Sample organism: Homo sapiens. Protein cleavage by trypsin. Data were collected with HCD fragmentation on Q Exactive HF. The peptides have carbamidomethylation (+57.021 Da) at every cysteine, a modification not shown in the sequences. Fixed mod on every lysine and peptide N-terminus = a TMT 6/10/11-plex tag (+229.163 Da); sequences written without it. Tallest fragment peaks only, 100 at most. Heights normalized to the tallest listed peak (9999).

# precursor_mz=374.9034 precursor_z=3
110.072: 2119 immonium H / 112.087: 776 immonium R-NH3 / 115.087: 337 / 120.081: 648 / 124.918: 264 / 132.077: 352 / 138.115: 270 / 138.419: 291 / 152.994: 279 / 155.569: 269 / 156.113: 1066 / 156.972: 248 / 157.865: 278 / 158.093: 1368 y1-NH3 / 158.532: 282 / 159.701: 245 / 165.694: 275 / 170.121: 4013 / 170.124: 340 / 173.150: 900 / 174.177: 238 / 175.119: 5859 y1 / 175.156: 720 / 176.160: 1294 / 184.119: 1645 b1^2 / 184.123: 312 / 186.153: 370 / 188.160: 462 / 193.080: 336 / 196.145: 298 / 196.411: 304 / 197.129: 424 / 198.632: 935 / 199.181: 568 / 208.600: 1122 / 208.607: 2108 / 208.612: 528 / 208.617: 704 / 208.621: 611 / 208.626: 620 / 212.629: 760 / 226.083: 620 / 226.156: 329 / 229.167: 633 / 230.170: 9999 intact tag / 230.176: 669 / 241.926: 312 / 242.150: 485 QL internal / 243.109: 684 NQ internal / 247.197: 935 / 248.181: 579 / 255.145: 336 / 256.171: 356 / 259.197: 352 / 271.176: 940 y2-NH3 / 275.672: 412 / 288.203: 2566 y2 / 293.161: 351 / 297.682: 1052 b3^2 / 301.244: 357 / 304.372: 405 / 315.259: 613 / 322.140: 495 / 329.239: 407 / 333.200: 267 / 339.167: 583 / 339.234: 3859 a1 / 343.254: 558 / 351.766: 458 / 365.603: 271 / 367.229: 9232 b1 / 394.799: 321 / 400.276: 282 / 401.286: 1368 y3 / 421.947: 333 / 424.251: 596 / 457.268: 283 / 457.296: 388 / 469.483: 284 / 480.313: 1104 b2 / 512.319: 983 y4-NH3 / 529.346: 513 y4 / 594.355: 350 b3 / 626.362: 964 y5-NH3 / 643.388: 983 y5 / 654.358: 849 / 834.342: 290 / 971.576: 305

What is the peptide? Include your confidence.
- HLNQLIR (95%)

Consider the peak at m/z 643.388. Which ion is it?
m/z 643.388 is assigned as y5, that is, the last 5 residues (NQLIR), charge 1+.

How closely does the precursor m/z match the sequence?
theoretical_mz=374.9030; error=+1.0 ppm.

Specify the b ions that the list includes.
b1, b2 and b3.

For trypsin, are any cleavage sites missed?
None.